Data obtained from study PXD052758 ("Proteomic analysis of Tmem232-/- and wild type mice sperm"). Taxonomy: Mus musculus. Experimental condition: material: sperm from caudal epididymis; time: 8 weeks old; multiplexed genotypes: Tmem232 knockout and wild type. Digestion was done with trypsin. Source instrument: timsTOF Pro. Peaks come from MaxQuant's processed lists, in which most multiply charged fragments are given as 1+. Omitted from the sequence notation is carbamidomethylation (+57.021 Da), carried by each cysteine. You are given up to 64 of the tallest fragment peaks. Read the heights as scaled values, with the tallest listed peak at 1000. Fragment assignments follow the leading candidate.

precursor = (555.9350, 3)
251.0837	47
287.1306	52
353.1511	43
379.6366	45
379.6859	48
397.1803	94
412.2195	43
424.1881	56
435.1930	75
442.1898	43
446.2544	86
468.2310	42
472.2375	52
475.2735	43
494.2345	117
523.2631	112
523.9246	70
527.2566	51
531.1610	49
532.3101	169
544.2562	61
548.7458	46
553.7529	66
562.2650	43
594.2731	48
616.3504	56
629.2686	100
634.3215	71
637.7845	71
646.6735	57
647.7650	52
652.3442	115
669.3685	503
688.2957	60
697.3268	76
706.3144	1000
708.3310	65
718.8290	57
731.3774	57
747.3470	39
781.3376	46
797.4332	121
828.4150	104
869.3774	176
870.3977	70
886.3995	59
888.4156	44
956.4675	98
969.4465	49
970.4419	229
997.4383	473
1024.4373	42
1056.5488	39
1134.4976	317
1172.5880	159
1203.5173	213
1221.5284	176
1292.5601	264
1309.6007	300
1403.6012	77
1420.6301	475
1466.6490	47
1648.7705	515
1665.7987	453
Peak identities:
532.3101: y5
669.3685: y6 +H
797.4332: y7 +Q
397.1803: b3 +[Gln->pyro-Glu]-QER
494.2345: b4 +P
706.3144: b6 +PD
869.3774: b7 +Y
435.1930: b7(2+)
997.4383: b8 +Q
1134.4976: b9 +H
1221.5284: b10 +S
1292.5601: b11 +A
1420.6301: b12 +Q
652.3442: y6-NH3
472.2375: y8-NH3(2+)
688.2957: b6-H2O
1203.5173: b10-H2O
637.7845: b11-H2O(2+)
1403.6012: b12-NH3
969.4465: a8
1665.7987: precursor
Possible identities:
- [Gln->pyro-Glu]-QERPPDYQHSAQVK (very strong)
Precursor mass error: -4.5 ppm; Backbone bonds with an ion: 9 of 13; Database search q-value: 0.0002; Protein match: Extended synaptotagmin-2 (Esyt2, Q3TZZ7); Location: 584-597; Taxon: Mus musculus; Precursor neutral mass: 1664.783 Da; Order taken from the database: Q1-R3, P5-D6, V13-K14